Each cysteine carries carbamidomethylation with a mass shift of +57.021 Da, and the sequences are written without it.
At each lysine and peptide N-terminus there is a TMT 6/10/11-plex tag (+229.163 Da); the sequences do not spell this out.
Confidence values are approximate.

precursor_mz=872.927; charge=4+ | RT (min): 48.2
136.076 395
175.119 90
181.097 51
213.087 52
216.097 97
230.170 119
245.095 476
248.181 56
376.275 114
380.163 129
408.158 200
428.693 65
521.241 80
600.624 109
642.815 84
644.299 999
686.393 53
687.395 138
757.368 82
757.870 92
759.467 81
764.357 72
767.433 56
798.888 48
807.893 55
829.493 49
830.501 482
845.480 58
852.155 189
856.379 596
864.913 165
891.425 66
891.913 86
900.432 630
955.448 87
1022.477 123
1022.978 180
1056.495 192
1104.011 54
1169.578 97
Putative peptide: LAAMESHWETQTNAPM(ox)YLITVPDPENER
Chance of being right: 0.99
Could also be: none found
Modified residues: oxidation on M16 | Calculated mass: 3487.6591 Da | Intensity explained: 78% | Bonds covered: 14 of 27
Ions assigned:
175.119	y1
644.299	y5
380.163	y6 2+
856.379	y7
428.693	y7 2+
955.448	y8
1056.495	y9
1169.578	y10
642.815	b9 2+
757.368	b11 2+
807.893	b12 2+
864.913	b13 2+
900.432	b14 2+
1022.477	b16 2+
1104.011	b17 2+
798.888	b12-H2O 2+
891.425	b14-H2O 2+
891.913	b14-NH3 2+
213.087	PD internal
216.097	TN internal
245.095	PM(ox) internal
408.158	PM(ox)Y internal
521.241	PM(ox)YL internal
136.076	imm. Y
230.170	whole tag
757.870	b11 2+ isotope
1022.978	b16 2+ isotope

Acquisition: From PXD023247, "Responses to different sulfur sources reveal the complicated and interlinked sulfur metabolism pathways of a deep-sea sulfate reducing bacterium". Species sampled: Oceanidesulfovibrio marinus. The sample: run type: fraction series; strain: CS1; material: cells. Digestion of the proteins employed trypsin. MS/MS on Q Exactive Plus, fragmentation by HCD.